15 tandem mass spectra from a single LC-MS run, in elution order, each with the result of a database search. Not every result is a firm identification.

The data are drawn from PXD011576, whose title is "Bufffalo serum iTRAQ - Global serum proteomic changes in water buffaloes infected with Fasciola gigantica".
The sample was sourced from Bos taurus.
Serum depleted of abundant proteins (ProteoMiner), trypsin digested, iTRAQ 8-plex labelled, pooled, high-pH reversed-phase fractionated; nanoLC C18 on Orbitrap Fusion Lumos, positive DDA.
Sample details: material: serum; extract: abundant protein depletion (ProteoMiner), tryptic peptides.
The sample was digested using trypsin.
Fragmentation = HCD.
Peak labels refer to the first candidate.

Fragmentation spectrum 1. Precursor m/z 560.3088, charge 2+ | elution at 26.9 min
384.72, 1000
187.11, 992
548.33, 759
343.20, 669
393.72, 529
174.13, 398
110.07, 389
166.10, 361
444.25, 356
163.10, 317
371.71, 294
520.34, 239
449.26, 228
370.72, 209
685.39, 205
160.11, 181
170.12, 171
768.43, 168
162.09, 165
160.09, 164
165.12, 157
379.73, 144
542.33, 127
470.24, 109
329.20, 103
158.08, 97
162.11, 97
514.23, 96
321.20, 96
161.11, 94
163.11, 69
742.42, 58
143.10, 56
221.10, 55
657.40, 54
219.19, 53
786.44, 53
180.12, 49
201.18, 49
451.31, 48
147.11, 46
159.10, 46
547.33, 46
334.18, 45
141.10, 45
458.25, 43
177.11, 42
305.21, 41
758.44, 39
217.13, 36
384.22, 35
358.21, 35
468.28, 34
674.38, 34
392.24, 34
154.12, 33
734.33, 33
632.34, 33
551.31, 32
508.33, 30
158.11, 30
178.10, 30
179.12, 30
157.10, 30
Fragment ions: 187.11 y2 | 334.18 y3 | 392.24 b1 | 449.26 b2 | 548.33 b3 | 685.39 b4 | 343.20 b4^2+ | 786.44 b5 | 393.72 b5^2+ | 768.43 b5-H2O | 384.72 b5-H2O^2+ | 458.25 b6-H2O^2+ | 520.34 a3 | 657.40 a4 | 758.44 a5 | 157.10 int GV | 110.07 immonium H
Matches:
#1 (itraq8)-SGVHTFPA, 95%
Mass error: +0.3 ppm
Specificity: one end was not made by the enzyme

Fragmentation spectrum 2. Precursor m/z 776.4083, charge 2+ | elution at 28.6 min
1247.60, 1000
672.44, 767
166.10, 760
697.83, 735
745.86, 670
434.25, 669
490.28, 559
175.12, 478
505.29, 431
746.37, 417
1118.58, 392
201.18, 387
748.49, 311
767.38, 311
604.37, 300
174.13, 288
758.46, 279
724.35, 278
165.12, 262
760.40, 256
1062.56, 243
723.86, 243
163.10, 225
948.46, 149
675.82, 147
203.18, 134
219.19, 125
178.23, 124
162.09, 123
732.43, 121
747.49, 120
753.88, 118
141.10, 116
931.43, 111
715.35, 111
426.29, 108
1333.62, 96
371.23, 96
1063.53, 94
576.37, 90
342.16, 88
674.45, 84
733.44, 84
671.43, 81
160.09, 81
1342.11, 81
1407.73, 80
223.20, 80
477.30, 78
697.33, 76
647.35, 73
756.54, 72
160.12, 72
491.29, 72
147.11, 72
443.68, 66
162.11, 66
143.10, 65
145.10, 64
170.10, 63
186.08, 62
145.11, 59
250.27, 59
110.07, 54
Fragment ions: 175.12 y1 | 490.28 y3 | 948.46 y8 | 1118.58 y10 | 434.25 b1 | 505.29 b2 | 604.37 b3 | 732.43 b4 | 1062.56 b8 | 931.43 y8-NH3 | 477.30 a2 | 576.37 a3
Matches:
#1 (itraq8)-EAVQGASDLW(ox)R, 55%

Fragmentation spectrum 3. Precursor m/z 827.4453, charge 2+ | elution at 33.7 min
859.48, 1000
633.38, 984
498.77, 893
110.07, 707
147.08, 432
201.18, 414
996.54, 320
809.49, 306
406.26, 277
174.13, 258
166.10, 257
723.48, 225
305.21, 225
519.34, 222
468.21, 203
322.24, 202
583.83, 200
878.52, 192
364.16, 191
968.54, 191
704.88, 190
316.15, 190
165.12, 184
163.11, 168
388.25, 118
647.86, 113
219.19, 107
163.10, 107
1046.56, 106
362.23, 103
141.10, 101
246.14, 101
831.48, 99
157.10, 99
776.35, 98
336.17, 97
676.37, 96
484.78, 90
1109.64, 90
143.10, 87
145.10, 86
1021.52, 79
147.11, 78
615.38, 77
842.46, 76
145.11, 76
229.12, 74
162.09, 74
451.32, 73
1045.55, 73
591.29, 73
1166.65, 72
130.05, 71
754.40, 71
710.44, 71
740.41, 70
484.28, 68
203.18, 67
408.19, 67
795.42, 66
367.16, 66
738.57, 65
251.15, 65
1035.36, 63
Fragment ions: 147.08 y1 | 246.14 y2 | 795.42 y8 | 1021.52 y10 | 406.26 b1 | 519.34 b2 | 633.38 b3 | 859.48 b5 | 996.54 b6 | 498.77 b6^2+ | 1109.64 b7 | 1166.65 b8 | 583.83 b8^2+ | 647.86 b9^2+ | 676.37 b10^2+ | 704.88 b11^2+ | 754.40 b12^2+ | 130.05 y1-NH3 | 229.12 y2-NH3 | 615.38 b3-H2O | 842.46 b5-NH3 | 968.54 a6 | 157.10 int GV | 364.16 int PEH | 110.07 immonium H | 305.21 tag ion
Matches:
#1 (itraq8)-TLNPEHLGQGGVQ, 99%
Mass error: -1.7 ppm
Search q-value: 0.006
Protein match: Complement C3 (C3, Q2UVX4)
Specificity: one end was not made by the enzyme

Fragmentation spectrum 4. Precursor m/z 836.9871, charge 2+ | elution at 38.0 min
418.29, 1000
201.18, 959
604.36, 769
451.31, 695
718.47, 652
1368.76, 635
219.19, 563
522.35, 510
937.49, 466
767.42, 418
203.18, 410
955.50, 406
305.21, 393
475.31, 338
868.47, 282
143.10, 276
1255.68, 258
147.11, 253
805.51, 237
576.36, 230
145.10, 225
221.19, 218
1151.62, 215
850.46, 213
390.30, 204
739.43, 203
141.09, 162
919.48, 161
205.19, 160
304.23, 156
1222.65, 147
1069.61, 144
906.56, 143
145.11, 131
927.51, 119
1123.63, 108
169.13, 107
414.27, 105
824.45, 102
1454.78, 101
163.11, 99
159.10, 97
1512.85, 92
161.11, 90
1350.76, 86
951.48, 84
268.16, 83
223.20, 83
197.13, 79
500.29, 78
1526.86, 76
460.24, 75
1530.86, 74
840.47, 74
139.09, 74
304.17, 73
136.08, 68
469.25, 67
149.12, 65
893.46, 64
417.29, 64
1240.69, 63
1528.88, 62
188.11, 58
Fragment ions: 451.31 y1 | 522.35 y2 | 718.47 y4 | 805.51 y5 | 906.56 y6 | 1069.61 y7 | 1255.68 y9 | 418.29 b1 | 475.31 b2 | 604.36 b3 | 767.42 b4 | 868.47 b5 | 955.50 b6 | 1151.62 b8 | 1222.65 b9 | 850.46 b5-H2O | 937.49 b6-H2O | 390.30 a1 | 576.36 a3 | 739.43 a4 | 840.47 a5 | 927.51 a6 | 1123.63 a8 | 169.13 int PV-CO | 197.13 int PV | 268.16 int PVA | 136.08 immonium Y | 305.21 tag ion
Matches:
#1 (itraq8)-LGQ(deam)YTSPVAK(itraq8), 99%
Mass error: -3.6 ppm
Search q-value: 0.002

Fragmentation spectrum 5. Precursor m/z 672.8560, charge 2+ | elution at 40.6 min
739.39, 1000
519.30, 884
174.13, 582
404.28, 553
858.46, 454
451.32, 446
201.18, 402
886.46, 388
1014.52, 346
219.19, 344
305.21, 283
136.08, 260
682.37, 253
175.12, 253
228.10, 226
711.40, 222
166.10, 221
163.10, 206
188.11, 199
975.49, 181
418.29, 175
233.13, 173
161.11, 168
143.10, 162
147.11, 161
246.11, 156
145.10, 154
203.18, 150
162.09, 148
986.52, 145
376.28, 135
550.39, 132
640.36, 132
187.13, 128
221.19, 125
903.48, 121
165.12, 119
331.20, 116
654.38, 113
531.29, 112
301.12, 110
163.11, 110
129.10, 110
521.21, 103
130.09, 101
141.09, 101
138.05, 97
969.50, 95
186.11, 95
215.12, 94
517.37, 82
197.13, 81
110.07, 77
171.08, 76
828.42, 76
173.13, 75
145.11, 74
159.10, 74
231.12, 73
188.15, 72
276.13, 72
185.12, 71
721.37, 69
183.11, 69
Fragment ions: 451.32 y1 | 550.39 y2 | 711.40 y3 | 858.46 y4 | 986.52 y5 | 246.11 b3 | 969.50 y5-NH3 | 171.08 b2-H2O | 228.10 b3-H2O | 305.21 tag ion
Matches:
#1 TSGIQFC[+58.0055]VK[+304.2054], 90%
Protein match: Complement component 5 (C5, A0A0F6QMJ3)

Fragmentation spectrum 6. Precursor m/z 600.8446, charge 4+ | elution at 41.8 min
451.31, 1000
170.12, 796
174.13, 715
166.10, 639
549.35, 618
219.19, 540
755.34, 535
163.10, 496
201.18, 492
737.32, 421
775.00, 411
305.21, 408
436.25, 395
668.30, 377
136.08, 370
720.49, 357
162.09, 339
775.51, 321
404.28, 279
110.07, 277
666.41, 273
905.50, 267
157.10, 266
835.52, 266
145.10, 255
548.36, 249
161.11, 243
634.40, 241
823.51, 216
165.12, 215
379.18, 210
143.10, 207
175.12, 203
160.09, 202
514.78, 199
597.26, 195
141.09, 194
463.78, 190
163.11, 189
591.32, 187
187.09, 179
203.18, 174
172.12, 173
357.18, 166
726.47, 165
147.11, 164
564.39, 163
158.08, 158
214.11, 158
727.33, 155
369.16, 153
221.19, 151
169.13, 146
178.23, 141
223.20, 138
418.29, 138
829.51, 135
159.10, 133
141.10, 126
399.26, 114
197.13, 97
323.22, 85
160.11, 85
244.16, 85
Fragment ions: 451.31 y1 | 564.39 y2 | 720.49 y4 | 835.52 y5 | 634.40 y6^2+ | 726.47 y8^2+ | 775.00 y9^2+ | 823.51 y10^2+ | 549.35 y10^3+ | 436.25 b1 | 597.26 b2 | 668.30 b3 | 755.34 b4 | 737.32 b4-H2O | 727.33 a4 | 829.51 int PAIK[+304.2054]N[+0.9840] | 305.21 tag ion
Matches:
#1 [+304.2054]-MC[+58.0055]ASPPAIK[+304.2054]N[+0.9840]GVIK[+304.2054], 90%
Protein match: Coagulation factor XIII B chain (F13B, Q2TBQ1)

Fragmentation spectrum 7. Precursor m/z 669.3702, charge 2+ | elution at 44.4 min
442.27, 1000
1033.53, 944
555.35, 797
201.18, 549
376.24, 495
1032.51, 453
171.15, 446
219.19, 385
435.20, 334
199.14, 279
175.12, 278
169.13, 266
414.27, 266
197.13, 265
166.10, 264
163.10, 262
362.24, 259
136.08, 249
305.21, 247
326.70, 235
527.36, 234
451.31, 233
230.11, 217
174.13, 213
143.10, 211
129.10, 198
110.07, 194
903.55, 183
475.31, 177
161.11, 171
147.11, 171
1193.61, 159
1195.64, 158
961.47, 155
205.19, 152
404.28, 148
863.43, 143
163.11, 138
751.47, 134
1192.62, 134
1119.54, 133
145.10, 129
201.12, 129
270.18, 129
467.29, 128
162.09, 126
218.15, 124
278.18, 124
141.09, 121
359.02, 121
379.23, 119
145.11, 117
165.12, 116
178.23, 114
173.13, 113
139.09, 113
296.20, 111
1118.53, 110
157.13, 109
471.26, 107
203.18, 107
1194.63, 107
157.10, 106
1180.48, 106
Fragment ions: no ion series assigned
Matches: not identified

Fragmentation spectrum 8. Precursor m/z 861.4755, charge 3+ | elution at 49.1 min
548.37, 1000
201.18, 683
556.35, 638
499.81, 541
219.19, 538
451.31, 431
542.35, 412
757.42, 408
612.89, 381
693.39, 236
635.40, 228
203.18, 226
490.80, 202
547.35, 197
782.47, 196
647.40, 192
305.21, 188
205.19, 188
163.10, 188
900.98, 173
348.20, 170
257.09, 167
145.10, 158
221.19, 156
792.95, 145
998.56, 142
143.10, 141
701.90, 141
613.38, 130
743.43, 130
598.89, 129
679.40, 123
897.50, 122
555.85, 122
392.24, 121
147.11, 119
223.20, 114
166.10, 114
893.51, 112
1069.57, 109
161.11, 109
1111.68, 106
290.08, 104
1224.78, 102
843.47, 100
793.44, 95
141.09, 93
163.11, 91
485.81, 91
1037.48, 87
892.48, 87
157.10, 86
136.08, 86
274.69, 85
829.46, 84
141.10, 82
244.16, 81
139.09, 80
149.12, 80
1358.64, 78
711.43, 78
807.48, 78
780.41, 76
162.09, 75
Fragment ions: 451.31 y1 | 548.37 y2 | 274.69 y2^2+ | 635.40 y3 | 782.47 y4 | 897.50 y5 | 998.56 y6 | 1069.57 y7 | 1358.64 y9 | 392.24 b1 | 499.81 b4^2+ | 1111.68 b5 | 556.35 b5^2+ | 1224.78 b6 | 612.89 b6^2+ | 693.39 b7^2+ | 757.42 b8^2+ | 792.95 b9^2+ | 843.47 b10^2+ | 900.98 b11^2+ | 490.80 b4-H2O^2+ | 547.35 b5-H2O^2+ | 892.48 b11-NH3^2+ | 290.08 int C[+58.0055]Q | 305.21 tag ion
Matches:
#1 [+304.2054]-SK[+304.2054]SSLIC[+58.0055]QATDFSPK[+304.2054], 90%

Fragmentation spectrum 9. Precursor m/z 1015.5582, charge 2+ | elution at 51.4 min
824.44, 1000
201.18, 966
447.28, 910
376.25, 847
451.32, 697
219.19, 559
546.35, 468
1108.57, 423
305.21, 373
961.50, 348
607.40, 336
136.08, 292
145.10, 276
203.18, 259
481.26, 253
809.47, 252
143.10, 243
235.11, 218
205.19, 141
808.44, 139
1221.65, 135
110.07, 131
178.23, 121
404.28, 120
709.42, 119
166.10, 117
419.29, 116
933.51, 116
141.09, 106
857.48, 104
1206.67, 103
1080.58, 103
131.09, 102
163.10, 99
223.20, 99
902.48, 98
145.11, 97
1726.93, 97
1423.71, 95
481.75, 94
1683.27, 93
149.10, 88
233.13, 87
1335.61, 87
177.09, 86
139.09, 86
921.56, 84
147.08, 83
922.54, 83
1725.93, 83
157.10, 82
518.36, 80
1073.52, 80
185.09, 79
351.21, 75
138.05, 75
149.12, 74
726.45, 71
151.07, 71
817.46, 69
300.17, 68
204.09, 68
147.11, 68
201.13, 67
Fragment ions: 451.32 y1 | 607.40 y3 | 809.47 y5 | 922.54 y6 | 1206.67 y8 | 376.25 b1 | 447.28 b2 | 546.35 b3 | 824.44 b5 | 961.50 b6 | 481.26 b6^2+ | 1108.57 b7 | 1221.65 b8 | 1423.71 b10 | 419.29 a2 | 518.36 a3 | 1080.58 a7 | 110.07 immonium H | 136.08 immonium Y | 305.21 tag ion
Matches:
#1 (itraq8)-AAVYN(deam)HFISDGVK(itraq8), 99%
Mass error: -3.7 ppm
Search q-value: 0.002
Protein match: Complement C3 (C3, Q2UVX4)

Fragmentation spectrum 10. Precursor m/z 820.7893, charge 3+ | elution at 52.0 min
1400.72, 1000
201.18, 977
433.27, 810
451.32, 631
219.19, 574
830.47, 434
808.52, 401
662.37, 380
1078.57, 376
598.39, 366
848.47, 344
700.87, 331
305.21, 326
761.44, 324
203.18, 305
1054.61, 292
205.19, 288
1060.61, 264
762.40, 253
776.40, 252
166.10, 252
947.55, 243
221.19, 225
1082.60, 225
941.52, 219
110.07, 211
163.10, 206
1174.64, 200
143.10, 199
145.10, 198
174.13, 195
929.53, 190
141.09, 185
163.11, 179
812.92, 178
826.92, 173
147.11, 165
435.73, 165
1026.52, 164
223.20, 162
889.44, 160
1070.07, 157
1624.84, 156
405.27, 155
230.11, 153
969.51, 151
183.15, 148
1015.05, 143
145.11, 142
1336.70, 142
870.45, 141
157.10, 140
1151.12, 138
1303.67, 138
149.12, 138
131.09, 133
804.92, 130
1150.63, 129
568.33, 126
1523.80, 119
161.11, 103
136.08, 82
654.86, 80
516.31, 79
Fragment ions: 451.32 y1 | 598.39 y2 | 808.52 y4 | 1174.64 y8 | 1303.67 y9 | 1400.72 y10 | 700.87 y10^2+ | 433.27 b1 | 662.37 b3 | 761.44 b4 | 848.47 b5 | 947.55 b6 | 1060.61 b7 | 516.31 b2-H2O | 830.47 b5-H2O | 929.53 b6-H2O | 405.27 a1 | 305.21 tag ion
Matches:
#1 (itraq8)-QTQVSVLPEGGETPLFK(itraq8) with a sodium ion in place of a proton (+21.982 Da) (unlocalised), 90%
Protein match: Gelsolin (GSN, Q3SX14)

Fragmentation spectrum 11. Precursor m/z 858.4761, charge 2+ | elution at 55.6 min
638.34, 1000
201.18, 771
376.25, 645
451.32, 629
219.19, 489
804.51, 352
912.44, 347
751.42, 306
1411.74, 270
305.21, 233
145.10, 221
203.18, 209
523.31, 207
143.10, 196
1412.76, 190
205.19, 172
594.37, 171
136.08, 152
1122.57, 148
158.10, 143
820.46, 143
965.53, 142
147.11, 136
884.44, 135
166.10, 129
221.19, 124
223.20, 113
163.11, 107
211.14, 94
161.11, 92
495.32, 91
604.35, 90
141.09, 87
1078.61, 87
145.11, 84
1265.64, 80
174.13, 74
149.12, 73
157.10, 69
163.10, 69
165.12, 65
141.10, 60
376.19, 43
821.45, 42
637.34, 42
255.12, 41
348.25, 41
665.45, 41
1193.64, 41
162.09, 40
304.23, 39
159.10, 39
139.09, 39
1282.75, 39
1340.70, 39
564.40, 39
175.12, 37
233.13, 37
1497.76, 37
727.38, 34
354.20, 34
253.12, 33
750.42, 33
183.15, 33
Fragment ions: 451.32 y1 | 594.37 y2 | 804.51 y4 | 965.53 y5 | 1078.61 y6 | 1193.64 y7 | 1340.70 y8 | 376.25 b1 | 523.31 b2 | 638.34 b3 | 751.42 b4 | 912.44 b5 | 1122.57 b7 | 1265.64 b8 | 348.25 a1 | 495.32 a2 | 884.44 a5 | 183.15 int PL-CO | 211.14 int PL | 354.20 int PLE[+14.0157] | 305.21 tag ion
Matches:
#1 [+304.2054]-AFDIC[+58.0055]PLE[+14.0157]K[+304.2054], 40%

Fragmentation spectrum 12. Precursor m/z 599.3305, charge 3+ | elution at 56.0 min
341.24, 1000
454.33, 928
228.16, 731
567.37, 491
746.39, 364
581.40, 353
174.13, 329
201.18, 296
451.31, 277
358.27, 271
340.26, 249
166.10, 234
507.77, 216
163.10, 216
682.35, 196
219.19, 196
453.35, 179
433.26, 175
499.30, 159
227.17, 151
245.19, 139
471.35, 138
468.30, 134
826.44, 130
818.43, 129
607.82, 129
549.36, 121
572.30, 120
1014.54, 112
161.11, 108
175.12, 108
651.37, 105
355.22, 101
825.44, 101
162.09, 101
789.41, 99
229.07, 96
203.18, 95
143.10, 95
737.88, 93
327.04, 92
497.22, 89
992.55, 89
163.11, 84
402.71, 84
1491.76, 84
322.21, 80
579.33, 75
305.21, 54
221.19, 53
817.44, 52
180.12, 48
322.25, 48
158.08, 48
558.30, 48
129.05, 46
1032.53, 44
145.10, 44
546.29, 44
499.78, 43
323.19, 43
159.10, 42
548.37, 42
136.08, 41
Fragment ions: 451.31 y1 | 1032.53 y6 | 682.35 y9^2+ | 433.26 b1 | 651.37 b3 | 1014.54 b6 | 305.21 tag ion
Matches:
#1 (itraq8)-QFAILDEAMK(itraq8) with a sodium ion in place of a proton (+21.982 Da) (unlocalised), 40%

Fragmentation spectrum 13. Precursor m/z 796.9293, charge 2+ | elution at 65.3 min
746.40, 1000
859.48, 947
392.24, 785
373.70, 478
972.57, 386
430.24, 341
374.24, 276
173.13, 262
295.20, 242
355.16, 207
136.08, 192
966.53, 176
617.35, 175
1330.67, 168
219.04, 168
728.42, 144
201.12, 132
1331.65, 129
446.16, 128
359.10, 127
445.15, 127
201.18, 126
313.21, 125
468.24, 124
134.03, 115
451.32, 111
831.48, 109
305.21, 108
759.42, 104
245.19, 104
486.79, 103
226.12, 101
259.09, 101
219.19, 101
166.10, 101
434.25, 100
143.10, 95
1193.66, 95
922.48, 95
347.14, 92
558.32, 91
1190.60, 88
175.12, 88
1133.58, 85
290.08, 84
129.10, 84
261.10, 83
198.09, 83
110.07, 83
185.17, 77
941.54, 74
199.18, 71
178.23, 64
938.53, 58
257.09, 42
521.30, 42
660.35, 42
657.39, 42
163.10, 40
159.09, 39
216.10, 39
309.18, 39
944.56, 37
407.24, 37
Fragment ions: 245.19 y2 | 392.24 b1 | 617.35 b3 | 746.40 b4 | 859.48 b5 | 972.57 b6 | 1133.58 b7 | 1190.60 b8 | 1330.67 b10-H2O | 1331.65 b10-NH3 | 831.48 a5 | 944.56 a6 | 198.09 int GAS-H2O | 216.10 int GAS | 290.08 int C[+58.0055]GA | 355.16 int PQE | 468.24 int PQEL | 305.21 tag ion
Matches:
#1 [+304.2054]-SPQELLC[+58.0055]GASLI, 90%
Protein match: Prothrombin (F2, P00735)

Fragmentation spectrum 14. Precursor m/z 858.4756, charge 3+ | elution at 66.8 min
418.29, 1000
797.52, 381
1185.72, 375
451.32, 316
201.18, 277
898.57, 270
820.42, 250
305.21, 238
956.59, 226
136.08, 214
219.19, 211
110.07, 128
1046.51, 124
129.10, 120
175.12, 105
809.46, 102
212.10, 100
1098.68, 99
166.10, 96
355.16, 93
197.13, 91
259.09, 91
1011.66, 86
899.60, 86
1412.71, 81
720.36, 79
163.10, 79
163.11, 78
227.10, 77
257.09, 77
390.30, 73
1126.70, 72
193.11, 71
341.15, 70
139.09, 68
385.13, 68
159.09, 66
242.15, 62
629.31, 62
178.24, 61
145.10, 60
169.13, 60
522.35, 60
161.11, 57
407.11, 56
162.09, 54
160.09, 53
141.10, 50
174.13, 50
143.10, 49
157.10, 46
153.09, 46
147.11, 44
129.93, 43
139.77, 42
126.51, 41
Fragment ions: 175.12 y1 | 797.52 y7 | 898.57 y8 | 1011.66 y9 | 1098.68 y10 | 1185.72 y11 | 418.29 b1 | 820.42 b5 | 1046.51 b7 | 390.30 a1 | 355.16 int PEQ | 305.21 tag ion
Matches:
#1 [+304.2054]-IPSGC[+58.0055]PEQTLSSLTPVVILTR, 90%
Protein match: Complement C3 (LOC528040, E1B805)

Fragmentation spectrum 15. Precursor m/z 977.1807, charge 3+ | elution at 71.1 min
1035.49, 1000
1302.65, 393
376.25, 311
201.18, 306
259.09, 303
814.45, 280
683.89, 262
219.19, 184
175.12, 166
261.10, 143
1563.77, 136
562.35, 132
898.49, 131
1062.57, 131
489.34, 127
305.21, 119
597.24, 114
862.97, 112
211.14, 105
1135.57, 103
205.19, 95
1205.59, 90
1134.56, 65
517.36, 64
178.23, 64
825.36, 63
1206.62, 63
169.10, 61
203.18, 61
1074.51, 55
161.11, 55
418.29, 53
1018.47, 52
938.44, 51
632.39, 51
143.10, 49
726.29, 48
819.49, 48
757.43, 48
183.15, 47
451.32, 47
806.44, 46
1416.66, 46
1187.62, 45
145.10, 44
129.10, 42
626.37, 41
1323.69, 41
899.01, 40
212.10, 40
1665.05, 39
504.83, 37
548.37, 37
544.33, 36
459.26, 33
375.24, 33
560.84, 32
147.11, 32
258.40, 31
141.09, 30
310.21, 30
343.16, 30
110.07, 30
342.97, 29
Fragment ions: no ion series assigned
Matches: no peptide assigned